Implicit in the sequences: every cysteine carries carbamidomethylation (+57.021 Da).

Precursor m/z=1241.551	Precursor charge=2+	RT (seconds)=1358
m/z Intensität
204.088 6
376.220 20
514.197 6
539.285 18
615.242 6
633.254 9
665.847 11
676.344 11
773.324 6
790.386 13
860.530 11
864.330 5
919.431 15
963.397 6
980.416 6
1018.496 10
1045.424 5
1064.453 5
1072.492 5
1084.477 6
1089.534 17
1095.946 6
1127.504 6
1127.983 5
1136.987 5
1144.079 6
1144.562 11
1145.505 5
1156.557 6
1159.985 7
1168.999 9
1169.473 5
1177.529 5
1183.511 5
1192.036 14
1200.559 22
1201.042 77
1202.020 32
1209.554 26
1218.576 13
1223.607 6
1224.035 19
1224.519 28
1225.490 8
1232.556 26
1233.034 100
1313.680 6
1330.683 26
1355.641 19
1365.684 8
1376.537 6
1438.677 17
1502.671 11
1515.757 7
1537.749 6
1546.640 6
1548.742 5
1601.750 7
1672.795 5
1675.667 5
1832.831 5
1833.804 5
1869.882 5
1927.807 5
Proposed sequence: QGESFTCAVM(+15.99)HEAVENHYTQK, 99%
Chemical formula: C104H156N30O37S2; Calculated mass: 2481.0689 Da; Bonds covered: 15 of 20; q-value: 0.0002; From protein: Immunoglobulin heavy constant mu (IGHM, H9GZQ9); Position in protein: 428-448; Organism: Equus caballus; Observed mass: 2481.087 Da; Residues whose order the peaks leave open: G2-E3, S4-T6, T19-K21
Peak assignments: 376.220 [y3], 539.285 [y4], 633.254 [b6-NH3], 676.344 [y5], 773.324 [b14-H2O++], 790.386 [y6], 864.330 [b8-NH3], 919.431 [y7], 963.397 [b9-NH3], 980.416 [b9], 1018.496 [y8], 1045.424 [b18-NH3++], 1084.477 [y18++], 1089.534 [y9], 1095.946 [b19-NH3++], 1159.985 [b20-NH3++], 1168.999 [y20-NH3++], 1177.529 [y20++], 1200.559 [y10-H2O], 1209.554 [p-CH4SO++], 1218.576 [y10], 1232.556 [p-H2O++], 1233.034 [p-NH3++], 1355.641 [y11], 1376.537 [b12-NH3], 1438.677 [y12-CH4SO], 1502.671 [y12], 1537.749 [y13-CH4SO], 1546.640 [b14-NH3], 1601.750 [y13], 1672.795 [y14], 1675.667 [b15-NH3], 1832.831 [y15]

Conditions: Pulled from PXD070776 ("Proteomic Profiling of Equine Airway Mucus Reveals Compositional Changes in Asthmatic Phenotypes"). The sample was prepared from Equus caballus. Recorded for this sample: material: airway mucus from bronchoalveolar lavage fluid; extract: Alcian Blue precipitated mucus pellet, FASP tryptic digest. The protease used was trypsin. Spectra were acquired by HCD fragmentation; the instrument was Q Exactive HF.